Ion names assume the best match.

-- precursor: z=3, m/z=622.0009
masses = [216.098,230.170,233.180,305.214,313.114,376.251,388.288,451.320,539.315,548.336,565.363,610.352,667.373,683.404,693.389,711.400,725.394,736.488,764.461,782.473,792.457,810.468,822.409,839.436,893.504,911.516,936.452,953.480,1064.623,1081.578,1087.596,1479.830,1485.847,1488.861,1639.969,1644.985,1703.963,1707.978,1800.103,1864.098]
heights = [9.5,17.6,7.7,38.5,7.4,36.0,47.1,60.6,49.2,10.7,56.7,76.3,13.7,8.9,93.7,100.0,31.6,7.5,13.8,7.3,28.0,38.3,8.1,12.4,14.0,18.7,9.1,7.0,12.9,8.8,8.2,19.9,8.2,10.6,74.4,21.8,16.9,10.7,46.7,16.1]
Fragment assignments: y(1) +K[+304.2071] (451.32) | y(2) +N (565.36) | y(3) +C[+57.0215] (725.39) | y(4) +N (839.44) | y(5) +N (953.48) | b(1) +[+304.2071]-A (376.25) | b(2) +Y (539.32) | b(3) +A (610.35) | b(4) +T (711.40) | b(5) +V (810.47) | b(6) +T (911.52) | y(2)-NH3 (548.34) | y(4)-NH3 (822.41) | y(5)-NH3 (936.45) | b(4)-H2O (693.39) | b(5)-H2O (792.46) | b(6)-H2O (893.50) | a(4) (683.40) | a(5) (782.47) | internal TN (216.10) | intact tag (305.21)
Possible identities:
1. [+304.2071]-AYATVTNNC[+57.0215]NK[+304.2071] (99%)
Matched intensity: 66%; Backbone bonds with an ion: 10 of 10; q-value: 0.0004; Order not fixed by the main ion series: none

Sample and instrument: organism=Python bivittatus. Recorded for this sample: material: heart ventricle tissue; mixed: pooled feeding timepoints (TMT multiplex). Digestion was done with trypsin. What were the spectra measured on? Q Exactive HF-X. Note that fragments of known charge are reported as if singly charged.